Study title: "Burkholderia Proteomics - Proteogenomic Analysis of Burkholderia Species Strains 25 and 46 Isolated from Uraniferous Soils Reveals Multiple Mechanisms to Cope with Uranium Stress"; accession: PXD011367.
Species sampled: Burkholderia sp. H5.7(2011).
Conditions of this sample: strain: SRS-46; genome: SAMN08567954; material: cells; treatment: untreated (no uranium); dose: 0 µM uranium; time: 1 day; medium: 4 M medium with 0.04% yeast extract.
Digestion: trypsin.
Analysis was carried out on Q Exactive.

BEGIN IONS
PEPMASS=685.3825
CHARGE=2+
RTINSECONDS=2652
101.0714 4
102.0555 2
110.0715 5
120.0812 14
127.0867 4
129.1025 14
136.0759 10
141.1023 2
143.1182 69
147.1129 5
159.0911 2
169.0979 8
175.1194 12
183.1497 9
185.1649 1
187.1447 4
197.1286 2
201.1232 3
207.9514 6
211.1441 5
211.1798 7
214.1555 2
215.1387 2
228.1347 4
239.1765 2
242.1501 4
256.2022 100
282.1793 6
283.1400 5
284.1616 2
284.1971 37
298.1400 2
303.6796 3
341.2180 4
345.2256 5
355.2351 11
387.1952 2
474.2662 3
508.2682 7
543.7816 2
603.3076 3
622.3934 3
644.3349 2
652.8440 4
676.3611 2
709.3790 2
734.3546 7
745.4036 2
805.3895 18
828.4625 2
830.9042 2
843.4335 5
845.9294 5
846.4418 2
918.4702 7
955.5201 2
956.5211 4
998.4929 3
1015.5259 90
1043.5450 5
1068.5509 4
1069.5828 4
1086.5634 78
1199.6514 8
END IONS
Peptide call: (cam)-LIAPIAMEEGLR [0.65]; or something else [0.35]
Explained peaks:
mz,ion
102.0555,E immonium
141.1023,int AP-CO
143.1182,a1
169.0979,int AP
175.1194,y1
183.1497,int PI-CO
211.1441,int PI
256.2022,a2
282.1793,int IAP
284.1971,b2
345.2256,y3
355.2351,b3
474.2662,y4
508.2682,y9^2
543.7816,y10^2
603.3076,y5
734.3546,y6
805.3895,y7
918.4702,y8
998.4929,y9-NH3
1015.5259,y9
1068.5509,y10-H2O
1086.5634,y10
1199.6514,y11